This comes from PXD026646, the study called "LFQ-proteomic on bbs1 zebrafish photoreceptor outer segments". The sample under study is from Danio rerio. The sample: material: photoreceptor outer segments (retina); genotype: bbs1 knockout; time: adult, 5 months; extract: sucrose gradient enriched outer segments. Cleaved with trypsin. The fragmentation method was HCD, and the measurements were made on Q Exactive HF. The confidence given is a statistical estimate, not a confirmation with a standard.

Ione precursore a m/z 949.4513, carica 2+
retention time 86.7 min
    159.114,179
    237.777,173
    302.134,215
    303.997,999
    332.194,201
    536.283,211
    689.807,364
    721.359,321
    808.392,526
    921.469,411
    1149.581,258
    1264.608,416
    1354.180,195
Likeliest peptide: VSDANFDDLLSGQGFAGGK
Reliability: 0.90
Modified residues: none
Precursor mass error: +1.4 ppm
Organism: Danio rerio
Observed mass: 1896.888 Da
Assigned peaks: a_2 159.114; b_3 302.134; y_4 332.194; y_6 536.283; y_8 721.359; y_9 808.392; y_10 921.469; y_12 1149.581; y_13 1264.608